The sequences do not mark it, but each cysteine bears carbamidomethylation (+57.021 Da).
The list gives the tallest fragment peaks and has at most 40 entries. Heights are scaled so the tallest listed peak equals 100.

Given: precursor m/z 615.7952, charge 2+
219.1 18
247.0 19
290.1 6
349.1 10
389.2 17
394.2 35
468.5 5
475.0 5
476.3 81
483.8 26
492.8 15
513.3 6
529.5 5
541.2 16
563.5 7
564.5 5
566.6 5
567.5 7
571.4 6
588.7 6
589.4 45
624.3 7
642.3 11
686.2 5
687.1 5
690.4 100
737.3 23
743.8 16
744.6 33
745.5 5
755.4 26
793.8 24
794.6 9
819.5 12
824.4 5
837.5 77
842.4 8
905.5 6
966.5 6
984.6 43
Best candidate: DMFFTLSVDR - almost certain
Modifications: none; Formula: C55H83N13O17S; Mass error: +0.6 ppm; Explained intensity: 79%; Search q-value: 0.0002; Protein match: Polyisoprenoid diphosphate/phosphate phosphohydrolase PLPP6 (Plpp6, Q9D4F2); Protein positions: 195-204; Protein's organism: Mus musculus; Precursor neutral mass: 1229.576 Da
Fragment ions:
y2 290.1
y3 389.2
y4 476.3
y5 589.4
y6 690.4
y7 837.5
y8 984.6
y8^2 492.8
b2 247.0
b3 394.2
b4 541.2
b5 642.3
b6 755.4
b7 842.4
y5-H2O 571.4
y7-H2O 819.5
y8-H2O 966.5
y8-H2O^2 483.8
b5-H2O 624.3
b6-H2O 737.3
b7-H2O 824.4
a2 219.1
a4 513.3

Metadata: Species in the dataset: Mus musculus and Rattus norvegicus. Experimental condition: material: brain membrane fraction; treatment: affinity purification with anti-GBRG2; method: Orbitrap Elite, CID top10. Cleaved with trypsin. The fragment scans are low resolution (about ±0.5 m/z).